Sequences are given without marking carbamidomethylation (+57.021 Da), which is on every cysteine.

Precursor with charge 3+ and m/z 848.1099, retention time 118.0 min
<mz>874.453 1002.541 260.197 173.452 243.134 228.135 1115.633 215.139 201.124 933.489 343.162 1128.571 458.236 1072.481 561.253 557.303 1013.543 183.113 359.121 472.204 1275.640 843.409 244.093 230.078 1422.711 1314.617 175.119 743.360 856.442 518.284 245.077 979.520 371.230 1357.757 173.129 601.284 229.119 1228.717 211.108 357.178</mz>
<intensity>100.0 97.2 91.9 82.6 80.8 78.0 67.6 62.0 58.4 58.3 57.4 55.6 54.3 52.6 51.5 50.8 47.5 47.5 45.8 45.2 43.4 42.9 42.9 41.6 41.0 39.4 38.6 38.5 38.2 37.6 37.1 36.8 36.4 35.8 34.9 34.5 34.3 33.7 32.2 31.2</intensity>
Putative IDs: {"LNDEIEDKDIEIIKNELEEIK": 0.99}
Molecular formula: C110H184N26O42
Monoisotopic mass: 2541.3061 Da
Matched intensity: 65%
Backbone bonds with an ion: 12 of 20
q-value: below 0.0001
Protein match: Uncharacterized protein (HMPREF0397_0296, D5RAR1)
Location: 187-207
Observed mass: 2541.308 Da
Stretches of unproven order: L1-N2, E6-D9, N15-L17, I20-K21
Peaks accounted for: 201.12 -> internal DI-CO | 211.11 -> b(2)-NH3 | 215.14 -> internal EI-CO | 228.14 -> b(2) | 229.12 -> internal DI | 230.08 -> internal ND | 243.13 -> internal EI | 244.09 -> internal NE | 245.08 -> internal DE | 260.20 -> y(2) | 343.16 -> b(3) | 357.18 -> internal NEL | 359.12 -> internal NDE | 371.23 -> y(3)-H2O | 472.20 -> b(4) | 518.28 -> y(4) | 856.44 -> y(7)-H2O | 874.45 -> y(7) | 979.52 -> y(16)^2 | 1002.54 -> y(8) | 1072.48 -> b(9) | 1115.63 -> y(9) | 1228.72 -> y(10) | 1314.62 -> b(11) | 1357.76 -> y(11)

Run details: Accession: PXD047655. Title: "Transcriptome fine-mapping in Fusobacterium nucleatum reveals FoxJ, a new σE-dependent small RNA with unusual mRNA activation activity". The specimen is from Fusobacterium nucleatum subsp. nucleatum ATCC 23726. The sample: strain: ATCC 23726; material: cells; genome: NZ_CP028109.1. Digestion: trypsin. Setup: Orbitrap Fusion, HCD.